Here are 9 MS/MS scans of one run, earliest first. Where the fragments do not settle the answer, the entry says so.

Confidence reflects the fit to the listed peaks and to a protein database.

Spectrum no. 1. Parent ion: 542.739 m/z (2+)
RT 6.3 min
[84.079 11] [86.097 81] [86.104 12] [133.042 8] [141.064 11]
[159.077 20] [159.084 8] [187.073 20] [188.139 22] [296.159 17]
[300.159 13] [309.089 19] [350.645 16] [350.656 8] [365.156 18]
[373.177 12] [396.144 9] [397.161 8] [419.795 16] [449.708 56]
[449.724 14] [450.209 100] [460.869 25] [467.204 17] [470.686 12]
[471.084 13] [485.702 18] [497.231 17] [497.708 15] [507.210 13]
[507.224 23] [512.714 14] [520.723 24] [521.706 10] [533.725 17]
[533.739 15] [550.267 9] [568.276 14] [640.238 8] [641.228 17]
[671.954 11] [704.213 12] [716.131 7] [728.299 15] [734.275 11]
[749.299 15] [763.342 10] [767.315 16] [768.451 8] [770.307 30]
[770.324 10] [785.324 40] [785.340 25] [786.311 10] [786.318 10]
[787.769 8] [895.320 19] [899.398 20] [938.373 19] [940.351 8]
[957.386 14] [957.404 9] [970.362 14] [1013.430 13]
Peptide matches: none found

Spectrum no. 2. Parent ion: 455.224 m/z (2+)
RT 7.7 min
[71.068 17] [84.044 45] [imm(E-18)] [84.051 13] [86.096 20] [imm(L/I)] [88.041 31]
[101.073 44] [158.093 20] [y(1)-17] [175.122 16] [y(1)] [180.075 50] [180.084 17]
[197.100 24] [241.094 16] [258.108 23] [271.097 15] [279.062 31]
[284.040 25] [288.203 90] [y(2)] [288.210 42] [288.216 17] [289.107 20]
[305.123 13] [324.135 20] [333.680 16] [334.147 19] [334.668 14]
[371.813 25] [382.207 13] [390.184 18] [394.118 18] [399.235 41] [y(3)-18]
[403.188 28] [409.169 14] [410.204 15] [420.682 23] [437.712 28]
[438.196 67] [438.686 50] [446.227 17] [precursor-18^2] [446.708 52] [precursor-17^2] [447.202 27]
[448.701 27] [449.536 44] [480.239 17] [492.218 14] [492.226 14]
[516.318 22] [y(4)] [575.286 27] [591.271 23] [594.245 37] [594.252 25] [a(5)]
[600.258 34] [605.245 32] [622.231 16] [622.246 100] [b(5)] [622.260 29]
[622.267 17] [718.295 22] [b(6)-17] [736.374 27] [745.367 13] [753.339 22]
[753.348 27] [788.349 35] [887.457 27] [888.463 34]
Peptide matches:
1) NEQVEIR, carrying a sodium ion in place of a proton (+21.982 Da) at an undetermined site	0.85

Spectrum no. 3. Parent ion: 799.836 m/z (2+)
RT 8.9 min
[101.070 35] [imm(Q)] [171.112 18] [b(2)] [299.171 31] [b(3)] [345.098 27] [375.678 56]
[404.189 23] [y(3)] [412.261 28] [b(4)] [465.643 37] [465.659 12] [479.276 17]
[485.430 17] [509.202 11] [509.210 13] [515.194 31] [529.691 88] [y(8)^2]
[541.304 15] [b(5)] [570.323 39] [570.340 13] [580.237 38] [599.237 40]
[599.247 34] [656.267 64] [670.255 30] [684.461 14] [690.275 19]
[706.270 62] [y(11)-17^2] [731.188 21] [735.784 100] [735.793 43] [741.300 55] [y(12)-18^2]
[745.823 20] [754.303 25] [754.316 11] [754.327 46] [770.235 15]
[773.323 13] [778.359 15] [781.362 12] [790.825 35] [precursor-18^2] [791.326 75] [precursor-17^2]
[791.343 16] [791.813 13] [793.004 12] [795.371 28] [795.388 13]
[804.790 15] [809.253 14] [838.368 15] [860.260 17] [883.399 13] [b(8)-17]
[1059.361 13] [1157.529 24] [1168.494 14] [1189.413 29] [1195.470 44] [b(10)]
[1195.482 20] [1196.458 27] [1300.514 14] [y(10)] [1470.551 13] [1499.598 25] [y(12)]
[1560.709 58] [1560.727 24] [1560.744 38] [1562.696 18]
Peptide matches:
1) VAQLEAQC[+57.0215]QEPC[+57.0215]K, carrying a calcium ion in place of two protons (+37.947 Da) at an undetermined site	0.85
Species: Homo sapiens

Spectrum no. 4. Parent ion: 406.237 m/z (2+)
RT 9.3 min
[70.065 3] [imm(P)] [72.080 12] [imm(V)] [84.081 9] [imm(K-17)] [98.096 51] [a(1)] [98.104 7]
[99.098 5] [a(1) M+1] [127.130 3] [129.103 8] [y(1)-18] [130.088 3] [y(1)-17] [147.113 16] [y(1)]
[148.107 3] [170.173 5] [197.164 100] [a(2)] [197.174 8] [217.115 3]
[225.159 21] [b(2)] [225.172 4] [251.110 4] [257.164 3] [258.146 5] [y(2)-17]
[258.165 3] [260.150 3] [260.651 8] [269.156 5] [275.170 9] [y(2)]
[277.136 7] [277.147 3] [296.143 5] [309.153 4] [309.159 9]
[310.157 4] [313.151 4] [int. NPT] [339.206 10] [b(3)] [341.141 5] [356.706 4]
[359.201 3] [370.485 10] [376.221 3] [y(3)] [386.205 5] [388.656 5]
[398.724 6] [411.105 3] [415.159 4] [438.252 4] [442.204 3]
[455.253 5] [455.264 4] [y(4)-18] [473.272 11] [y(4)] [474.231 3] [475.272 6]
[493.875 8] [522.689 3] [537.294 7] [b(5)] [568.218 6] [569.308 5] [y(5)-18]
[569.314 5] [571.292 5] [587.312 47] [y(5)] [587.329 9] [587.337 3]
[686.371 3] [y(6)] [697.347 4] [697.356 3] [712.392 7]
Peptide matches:
1) [+26.0157]-VVNPTQK	0.65

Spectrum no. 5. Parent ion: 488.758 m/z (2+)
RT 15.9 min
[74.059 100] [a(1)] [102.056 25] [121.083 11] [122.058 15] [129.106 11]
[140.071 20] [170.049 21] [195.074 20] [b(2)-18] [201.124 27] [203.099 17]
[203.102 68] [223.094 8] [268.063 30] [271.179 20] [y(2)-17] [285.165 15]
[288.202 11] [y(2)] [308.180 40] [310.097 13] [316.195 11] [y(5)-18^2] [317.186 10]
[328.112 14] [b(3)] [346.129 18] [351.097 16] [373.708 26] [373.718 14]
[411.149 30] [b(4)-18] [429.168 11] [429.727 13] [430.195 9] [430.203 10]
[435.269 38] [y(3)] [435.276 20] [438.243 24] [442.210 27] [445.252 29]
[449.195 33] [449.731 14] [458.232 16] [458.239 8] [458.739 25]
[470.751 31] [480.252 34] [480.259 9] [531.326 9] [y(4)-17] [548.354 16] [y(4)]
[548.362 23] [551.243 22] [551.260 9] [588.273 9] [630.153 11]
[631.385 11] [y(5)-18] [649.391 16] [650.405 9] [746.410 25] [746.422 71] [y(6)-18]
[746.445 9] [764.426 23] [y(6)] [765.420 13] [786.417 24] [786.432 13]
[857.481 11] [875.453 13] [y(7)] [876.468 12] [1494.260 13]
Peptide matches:
1) TE[-18.0106]DTIFLR	0.40
2) TED[-18.0106]TIFLR	0.20
3) TEDT[-18.0106]IFLR	0.15
4) T[-18.0106]EDTIFLR	0.15
The site of the modification is ambiguous.

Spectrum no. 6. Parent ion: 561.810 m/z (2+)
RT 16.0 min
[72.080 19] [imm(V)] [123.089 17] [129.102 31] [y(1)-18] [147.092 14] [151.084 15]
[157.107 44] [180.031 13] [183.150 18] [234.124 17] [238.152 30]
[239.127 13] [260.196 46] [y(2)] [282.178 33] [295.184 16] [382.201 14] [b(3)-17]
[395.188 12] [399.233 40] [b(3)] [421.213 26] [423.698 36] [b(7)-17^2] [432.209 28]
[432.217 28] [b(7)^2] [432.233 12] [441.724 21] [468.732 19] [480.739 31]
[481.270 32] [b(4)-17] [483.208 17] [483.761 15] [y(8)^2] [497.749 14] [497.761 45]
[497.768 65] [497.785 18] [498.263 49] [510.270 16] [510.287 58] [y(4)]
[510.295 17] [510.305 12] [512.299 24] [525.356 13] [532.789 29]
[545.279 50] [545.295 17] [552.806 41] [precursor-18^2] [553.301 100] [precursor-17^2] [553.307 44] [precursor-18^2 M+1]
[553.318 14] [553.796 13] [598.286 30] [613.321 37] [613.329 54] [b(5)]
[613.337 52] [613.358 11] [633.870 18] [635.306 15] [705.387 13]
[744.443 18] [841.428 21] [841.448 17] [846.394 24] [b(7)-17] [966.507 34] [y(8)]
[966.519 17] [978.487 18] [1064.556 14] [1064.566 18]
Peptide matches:
1) RLEVDIDIK, carrying a sodium ion in place of a proton (+21.982 Da) at an undetermined site	0.90
Species: Homo sapiens

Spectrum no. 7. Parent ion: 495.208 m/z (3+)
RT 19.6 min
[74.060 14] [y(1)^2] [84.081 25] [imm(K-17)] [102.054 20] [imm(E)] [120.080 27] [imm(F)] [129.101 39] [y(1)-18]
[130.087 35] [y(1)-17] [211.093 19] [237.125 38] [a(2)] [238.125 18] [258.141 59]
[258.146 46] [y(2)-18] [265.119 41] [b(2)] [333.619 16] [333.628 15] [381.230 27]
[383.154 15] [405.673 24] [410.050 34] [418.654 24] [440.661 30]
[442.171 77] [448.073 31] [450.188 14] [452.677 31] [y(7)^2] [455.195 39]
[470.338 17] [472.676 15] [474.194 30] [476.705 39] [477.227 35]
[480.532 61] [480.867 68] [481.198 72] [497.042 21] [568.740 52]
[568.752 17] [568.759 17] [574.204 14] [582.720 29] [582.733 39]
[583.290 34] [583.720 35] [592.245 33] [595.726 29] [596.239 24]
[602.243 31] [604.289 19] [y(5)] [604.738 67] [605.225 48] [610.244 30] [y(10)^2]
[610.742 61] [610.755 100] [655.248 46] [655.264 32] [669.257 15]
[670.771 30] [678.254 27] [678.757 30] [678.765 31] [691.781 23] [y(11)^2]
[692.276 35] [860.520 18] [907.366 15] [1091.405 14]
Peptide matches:
1) TYMLAFDVNDEK, carrying a calcium ion in place of two protons (+37.947 Da) at an undetermined site	0.40

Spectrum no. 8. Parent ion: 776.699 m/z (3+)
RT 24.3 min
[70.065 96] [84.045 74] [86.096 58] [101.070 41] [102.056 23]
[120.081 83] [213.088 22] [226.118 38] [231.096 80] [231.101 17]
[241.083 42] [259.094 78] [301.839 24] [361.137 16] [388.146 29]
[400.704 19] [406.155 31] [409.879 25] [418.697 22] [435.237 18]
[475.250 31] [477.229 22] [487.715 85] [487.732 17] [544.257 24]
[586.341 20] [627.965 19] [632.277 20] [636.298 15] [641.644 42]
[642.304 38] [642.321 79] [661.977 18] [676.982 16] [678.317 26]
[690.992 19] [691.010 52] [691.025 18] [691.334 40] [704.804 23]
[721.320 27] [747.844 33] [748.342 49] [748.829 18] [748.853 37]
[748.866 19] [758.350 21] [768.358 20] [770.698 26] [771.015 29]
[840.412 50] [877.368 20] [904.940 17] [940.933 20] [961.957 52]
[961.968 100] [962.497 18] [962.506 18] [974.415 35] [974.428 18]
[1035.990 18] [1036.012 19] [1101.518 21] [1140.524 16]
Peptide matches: unidentified

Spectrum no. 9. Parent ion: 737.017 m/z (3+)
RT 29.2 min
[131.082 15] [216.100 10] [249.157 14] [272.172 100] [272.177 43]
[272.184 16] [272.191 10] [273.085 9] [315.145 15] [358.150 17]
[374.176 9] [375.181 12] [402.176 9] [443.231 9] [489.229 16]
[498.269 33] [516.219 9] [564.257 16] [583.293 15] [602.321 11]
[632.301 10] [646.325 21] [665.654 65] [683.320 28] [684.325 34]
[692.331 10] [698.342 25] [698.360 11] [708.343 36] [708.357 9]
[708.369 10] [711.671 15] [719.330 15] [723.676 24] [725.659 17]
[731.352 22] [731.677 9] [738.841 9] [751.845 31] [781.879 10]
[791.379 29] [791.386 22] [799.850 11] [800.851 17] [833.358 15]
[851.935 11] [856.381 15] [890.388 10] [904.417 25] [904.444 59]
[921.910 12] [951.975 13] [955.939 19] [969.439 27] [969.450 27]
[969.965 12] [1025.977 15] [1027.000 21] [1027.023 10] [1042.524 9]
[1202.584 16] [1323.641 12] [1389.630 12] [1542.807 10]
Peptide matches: no confident match

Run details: Sample origin: Homo sapiens. Serum from liver transplant recipients with normal or impaired kidney function after transplantation, plus one patient whose kidney function recovered, was profiled by untargeted metabolomics and proteomics at 2 and 5 weeks post-transplant. The runs deposited here are repeated iterative MS/MS acquisitions of a pooled, albumin and immunoglobulin depleted serum digest used for peptide identification. Sample conditions: run type: pooled QC; method: iterative MS/MS, 8 µl injection, HSA/immunoglobulin depleted. Proteins were proteolysed with trypsin. Note that fragmentation was by CID.